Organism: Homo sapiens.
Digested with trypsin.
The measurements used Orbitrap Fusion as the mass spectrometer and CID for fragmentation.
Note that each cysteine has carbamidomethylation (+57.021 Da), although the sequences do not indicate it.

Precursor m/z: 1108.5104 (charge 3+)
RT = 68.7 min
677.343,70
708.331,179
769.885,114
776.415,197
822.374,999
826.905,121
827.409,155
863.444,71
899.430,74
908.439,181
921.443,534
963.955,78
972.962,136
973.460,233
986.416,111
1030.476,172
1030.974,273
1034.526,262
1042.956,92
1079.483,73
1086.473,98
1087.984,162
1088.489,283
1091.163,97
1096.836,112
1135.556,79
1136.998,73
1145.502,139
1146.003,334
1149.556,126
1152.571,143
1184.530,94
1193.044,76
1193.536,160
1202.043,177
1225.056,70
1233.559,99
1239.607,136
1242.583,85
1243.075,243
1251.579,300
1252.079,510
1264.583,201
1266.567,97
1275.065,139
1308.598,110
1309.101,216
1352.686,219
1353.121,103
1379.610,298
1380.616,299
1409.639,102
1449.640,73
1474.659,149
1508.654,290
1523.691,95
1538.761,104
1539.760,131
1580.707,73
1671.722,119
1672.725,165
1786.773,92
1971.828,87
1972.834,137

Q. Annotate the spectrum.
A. 708.331 -> y6 | 822.374 -> y7 +N | 921.443 -> y8 +V | 1034.526 -> y9 +L | 1149.556 -> y10 +D | 1264.583 -> y11 +D | 1379.610 -> y12 +D | 1508.654 -> y13 +E | 1671.722 -> y14 +Y | 1971.828 -> y17 +GEN | 986.416 -> y17++ | 1042.956 -> y18++ +L | 1086.473 -> y19++ +S | 1136.998 -> y20++ +T | 1449.640 -> y26++ | 677.343 -> b7 | 776.415 -> b8 +V | 863.444 -> b9 +S | 1152.571 -> b12 +STT | 1239.607 -> b13 +S | 1352.686 -> b14 +L | 1538.761 -> b16 +GE | 769.885 -> b16++ | 826.905 -> b17++ +N | 908.439 -> b18++ +Y | 972.962 -> b19++ +E | 1030.476 -> b20++ +D | 1087.984 -> b21++ +D | 1145.502 -> b22++ +D | 1202.043 -> b23++ +L | 1251.579 -> b24++ +V | 1308.598 -> b25++ +N | 1409.639 -> b27++ +SD | 1523.691 -> b29++ +EV | 1135.556 -> b12-NH3 | 899.430 -> b18-H2O++ | 963.955 -> b19-H2O++ | 1079.483 -> b21-NH3++ | 1193.044 -> b23-H2O++ | 1193.536 -> b23-NH3++ | 1242.583 -> b24-H2O++ | 1243.075 -> b24-NH3++ | 1580.707 -> b30-NH3++ | 827.409 -> b17++ isotope | 973.460 -> b19++ isotope | 1030.974 -> b20++ isotope | 1088.489 -> b21++ isotope | 1146.003 -> b22++ isotope | 1252.079 -> b24++ isotope | 1309.101 -> b25++ isotope | 1380.616 -> y12 isotope | 1539.760 -> b16 isotope | 1672.725 -> y14 isotope | 1972.834 -> y17 isotope

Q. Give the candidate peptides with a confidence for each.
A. {"PSAAVNHVSSTTSLGENYEDDDLVNSDEVMK": "99%"}

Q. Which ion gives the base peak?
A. m/z 822.374 is due to y7, that is, the last 7 residues (NSDEVMK), charge 1+.